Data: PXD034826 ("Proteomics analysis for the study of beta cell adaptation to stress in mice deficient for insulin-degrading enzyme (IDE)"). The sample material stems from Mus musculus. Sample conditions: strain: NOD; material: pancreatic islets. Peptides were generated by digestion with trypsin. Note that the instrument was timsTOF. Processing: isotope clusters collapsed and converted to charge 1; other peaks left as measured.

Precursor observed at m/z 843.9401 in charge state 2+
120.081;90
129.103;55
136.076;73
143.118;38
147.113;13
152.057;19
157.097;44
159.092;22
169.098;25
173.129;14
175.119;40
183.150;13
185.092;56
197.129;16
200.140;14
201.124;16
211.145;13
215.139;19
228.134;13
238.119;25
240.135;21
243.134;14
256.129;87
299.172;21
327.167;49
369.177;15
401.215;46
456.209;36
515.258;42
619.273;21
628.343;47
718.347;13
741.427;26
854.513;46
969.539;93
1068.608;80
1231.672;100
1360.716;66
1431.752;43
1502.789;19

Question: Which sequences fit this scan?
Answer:
#1 SPAAQ[Deamidated]YVDLLLNPER	99%

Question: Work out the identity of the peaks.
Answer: Imm-Y (136.08), a2 (157.10), internal PA (169.10), y1 (175.12), b2 (185.09), a3 (228.13), b3-H2O (238.12), internal PAA (240.14), b3 (256.13), a4 (299.17), b4 (327.17), internal PAAQ[Deamidated] (369.18), y3 (401.22), b5 (456.21), y4 (515.26), b6 (619.27), y5 (628.34), b7 (718.35), y6 (741.43), y7 (854.51), y8 (969.54), y9 (1068.61), y10 (1231.67), y11 (1360.72), y12 (1431.75), y13 (1502.79)

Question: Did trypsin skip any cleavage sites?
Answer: Missed cleavages: none.

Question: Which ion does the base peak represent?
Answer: mz=1231.672; ion=y10; description=the last 10 residues (YVDLLLNPER), charge 1+

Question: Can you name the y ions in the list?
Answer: y1, y3, y4, y5, y6, y7, y8, y9, y10, y11, y12 and y13.